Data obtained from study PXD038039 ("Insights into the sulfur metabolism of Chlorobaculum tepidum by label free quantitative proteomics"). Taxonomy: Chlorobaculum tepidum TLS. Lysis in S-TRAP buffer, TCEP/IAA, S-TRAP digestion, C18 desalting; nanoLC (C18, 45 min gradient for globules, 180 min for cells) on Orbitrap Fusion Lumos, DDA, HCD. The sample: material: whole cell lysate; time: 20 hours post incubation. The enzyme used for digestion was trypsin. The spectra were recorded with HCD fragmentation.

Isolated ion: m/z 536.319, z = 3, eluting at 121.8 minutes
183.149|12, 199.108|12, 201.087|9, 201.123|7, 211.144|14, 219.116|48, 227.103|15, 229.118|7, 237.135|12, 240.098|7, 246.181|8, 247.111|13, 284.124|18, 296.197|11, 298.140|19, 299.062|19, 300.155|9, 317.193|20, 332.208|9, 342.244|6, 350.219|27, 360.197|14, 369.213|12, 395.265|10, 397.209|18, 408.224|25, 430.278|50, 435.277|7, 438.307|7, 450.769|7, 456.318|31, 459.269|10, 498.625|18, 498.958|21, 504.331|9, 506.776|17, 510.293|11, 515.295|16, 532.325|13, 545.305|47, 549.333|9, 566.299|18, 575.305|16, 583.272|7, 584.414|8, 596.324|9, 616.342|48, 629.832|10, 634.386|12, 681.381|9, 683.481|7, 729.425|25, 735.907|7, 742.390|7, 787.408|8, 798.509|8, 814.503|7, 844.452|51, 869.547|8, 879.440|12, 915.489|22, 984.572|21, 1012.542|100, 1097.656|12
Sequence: LPEAVIDADVKPLVK 99%
Theoretical neutral mass: 1605.9342 Da
Matched intensity: 25%
Bonds covered: 11 of 14
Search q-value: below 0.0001
Protein match: Glutamate synthase, small subunit, putative (CT0282, Q8KFP0)
Position in protein: 169-183
Organism: Chlorobaculum tepidum
Observed mass: 1605.935 Da
Order taken from the database: A4-V5, P12-L13, V14-K15
Peak assignments:
| m/z | ion |
|---|---|
| 183.149 | a2 |
| 211.144 | b2 |
| 246.181 | y2 |
| 298.140 | internal-PEA |
| 300.155 | internal-EAV |
| 342.244 | y6^2+ |
| 397.209 | internal-PEAV |
| 435.277 | y8^2+ |
| 438.307 | y4-18 |
| 456.318 | y4 |
| 498.625 | y14^3+ |
| 498.958 | y14^3+ isotope |
| 510.293 | b5 |
| 549.333 | y10^2+ |
| 584.414 | y5 |
| 634.386 | y12^2+ |
| 683.481 | y6 |
| 798.509 | y7 |
| 869.547 | y8 |
| 984.572 | y9 |
| 1097.656 | y10 |
Further peaks fit a co-eluting peptide: M[Oxidation]VLVHPADIADIAAR/3 at m/z 536.62, with b2 247.111, y3 317.193, b3 360.197, y4 430.278, y5 545.305, b5 596.324, y6 616.342, y7 729.425, y8 844.452, b8 879.440, y9 915.489, y10 1012.542